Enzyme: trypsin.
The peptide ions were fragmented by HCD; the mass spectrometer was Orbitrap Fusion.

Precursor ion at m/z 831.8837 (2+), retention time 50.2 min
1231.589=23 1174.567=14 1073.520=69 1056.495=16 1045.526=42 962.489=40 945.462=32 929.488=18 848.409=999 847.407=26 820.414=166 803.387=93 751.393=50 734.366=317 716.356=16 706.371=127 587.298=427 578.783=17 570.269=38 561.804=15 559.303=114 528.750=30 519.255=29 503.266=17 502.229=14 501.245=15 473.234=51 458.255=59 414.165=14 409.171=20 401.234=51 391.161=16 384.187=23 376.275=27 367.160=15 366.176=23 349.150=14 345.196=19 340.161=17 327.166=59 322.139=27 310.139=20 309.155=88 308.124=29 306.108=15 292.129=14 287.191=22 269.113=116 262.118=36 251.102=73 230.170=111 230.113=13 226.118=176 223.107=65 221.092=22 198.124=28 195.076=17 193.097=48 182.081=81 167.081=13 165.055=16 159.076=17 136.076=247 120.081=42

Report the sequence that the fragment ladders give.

Precursor record: m/z 831.8837 | charge 2+ | neutral mass 1661.753 Da.

b ladder, read from the N-terminal end, beginning with a proton (1.007):
b1 287.191: +286.184 = G with the terminal +229.16
b2 401.234: +114.043 = N
b3 458.255: +57.021 = G
b4 587.298: +129.043 = E
b5 734.366: +147.068 = F
b6 848.409: +114.043 = N
b7 945.462: +97.053 = P
b8 1073.520: +128.058 = Q
b9 1174.567: +101.047 = T
b10 1231.589: +57.022 = G
Whole peptide (MH+, less water) minus the last b ion: 413.16 = unidentified residues

The steps fix [+229.1629]-GNGEFNPQTG[413.16 Da], where a mass stands for residues that they leave open.

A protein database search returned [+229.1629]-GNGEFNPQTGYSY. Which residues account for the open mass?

YSY accounts for the 413.16 gap (calc. 413.159).
Its calculated mass is 1661.752 Da, and the precursor gives 1661.753.

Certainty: high, 99%
Peak identities: 182.081 -> y1 +Y, 269.113 -> y2 +S, 287.191 -> b1 +[+229.1629]-G, 401.234 -> b2 +N, 458.255 -> b3 +G, 587.298 -> b4 +E, 734.366 -> b5 +F, 848.409 -> b6 +N, 945.462 -> b7 +P, 1073.520 -> b8 +Q, 1174.567 -> b9 +T, 1231.589 -> b10 +G, 251.102 -> y2-H2O, 414.165 -> y3-H2O, 570.269 -> b4-NH3, 716.356 -> b5-H2O, 1056.495 -> b8-NH3, 559.303 -> a4, 706.371 -> a5, 820.414 -> a6, 1045.526 -> a8, 159.076 -> TG internal, 193.097 -> GY-CO internal, 198.124 -> PQ-CO internal, 221.092 -> GY internal, 226.118 -> PQ internal, 230.113 -> QT internal, 262.118 -> FN internal, 308.124 -> GYS internal, 309.155 -> PQT-H2O internal, 322.139 -> TGY internal, 327.166 -> PQT internal, 340.161 -> NPQ internal, 384.187 -> PQTG internal, 391.161 -> EFN internal, 409.171 -> TGYS internal, 120.081 -> Imm-F, 136.076 -> Imm-Y, 230.170 -> tag ion